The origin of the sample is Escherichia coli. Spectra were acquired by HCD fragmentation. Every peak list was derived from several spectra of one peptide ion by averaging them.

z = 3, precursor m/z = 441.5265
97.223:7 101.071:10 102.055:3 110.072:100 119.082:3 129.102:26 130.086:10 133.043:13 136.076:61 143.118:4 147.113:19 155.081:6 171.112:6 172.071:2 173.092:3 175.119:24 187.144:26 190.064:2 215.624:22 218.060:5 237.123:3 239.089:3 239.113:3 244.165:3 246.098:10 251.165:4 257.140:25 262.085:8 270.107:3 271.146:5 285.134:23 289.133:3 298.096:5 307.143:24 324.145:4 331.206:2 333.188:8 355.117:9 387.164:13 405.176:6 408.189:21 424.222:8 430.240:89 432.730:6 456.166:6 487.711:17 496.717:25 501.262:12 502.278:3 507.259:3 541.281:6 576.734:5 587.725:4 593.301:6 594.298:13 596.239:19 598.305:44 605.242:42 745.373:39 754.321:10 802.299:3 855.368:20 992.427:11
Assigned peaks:
147.113  y1
307.143  y2
408.189  y3
507.259  y4
754.321  y6
855.368  y7
992.427  y8
496.717  y8(2+)
576.734  y9(2+)
605.242  y10(2+)
171.112  b2
129.102  y1-H2O
130.086  y1-NH3
289.133  y5-NH3(2+)
487.711  y8-H2O(2+)
596.239  y10-H2O(2+)
143.118  a2
190.064  int. GC[Carbamidomethyl]-CO
218.060  int. GC[Carbamidomethyl]
239.113  int. HT
262.085  int. TC[Carbamidomethyl]
298.096  int. C[Carbamidomethyl]H
355.117  int. GC[Carbamidomethyl]H
456.166  int. GC[Carbamidomethyl]HT
110.072  Imm-H
133.043  Imm-C(cam)
ID: IGC[Carbamidomethyl]HTC[Carbamidomethyl]SVTC[Carbamidomethyl]K
ID confidence: 99%
Alternative assignments: none close
Modifications: carbamidomethylation on C3, carbamidomethylation on C6 and carbamidomethylation on C10; Molecular formula: C51H87N17O18S3; Monoisotopic mass: 1321.5577 Da; Backbone bonds with an ion: 9 of 10; Stretches of unproven order: C6-S7